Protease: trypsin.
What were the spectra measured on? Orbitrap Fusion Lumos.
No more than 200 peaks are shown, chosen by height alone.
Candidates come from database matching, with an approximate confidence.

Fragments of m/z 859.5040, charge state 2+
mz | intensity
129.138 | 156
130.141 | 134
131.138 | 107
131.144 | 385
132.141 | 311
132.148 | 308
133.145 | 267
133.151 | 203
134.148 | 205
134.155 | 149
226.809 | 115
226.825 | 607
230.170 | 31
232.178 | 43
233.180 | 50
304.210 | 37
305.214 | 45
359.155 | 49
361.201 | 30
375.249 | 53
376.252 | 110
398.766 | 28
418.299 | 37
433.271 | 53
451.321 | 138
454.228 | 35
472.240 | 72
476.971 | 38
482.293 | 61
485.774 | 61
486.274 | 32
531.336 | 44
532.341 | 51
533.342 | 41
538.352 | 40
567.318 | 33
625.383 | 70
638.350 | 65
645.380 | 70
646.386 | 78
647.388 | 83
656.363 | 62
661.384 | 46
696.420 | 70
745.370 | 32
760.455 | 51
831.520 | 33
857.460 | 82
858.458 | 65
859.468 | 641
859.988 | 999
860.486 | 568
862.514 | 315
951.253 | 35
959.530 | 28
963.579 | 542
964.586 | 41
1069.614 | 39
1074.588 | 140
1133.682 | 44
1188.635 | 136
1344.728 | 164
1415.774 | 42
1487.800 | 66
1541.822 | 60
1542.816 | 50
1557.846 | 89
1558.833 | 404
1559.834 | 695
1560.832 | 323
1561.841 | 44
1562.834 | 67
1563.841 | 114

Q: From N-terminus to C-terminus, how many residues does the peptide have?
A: Length: 15 residues.

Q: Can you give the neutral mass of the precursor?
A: Evaluating 2 × (m/z − 1.00728) gives 1716.993 Da.

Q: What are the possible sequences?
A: TGAELLAVPGIASSK(tmtpro) - very high

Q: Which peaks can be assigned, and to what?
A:
129.14  reporter
130.14  reporter
131.14  reporter
131.14  reporter
132.14  reporter
132.15  reporter
133.15  reporter
133.15  reporter
134.15  reporter
134.16  reporter
305.21  cleaved tag
359.16  b4
451.32  y1
454.23  b5-H2O
472.24  b5
482.29  y7 2+
538.35  y2
567.32  b6-H2O
625.38  y3
638.35  b7-H2O
656.36  b7
696.42  y4
963.58  y7
964.59  y7 isotope
1133.68  y9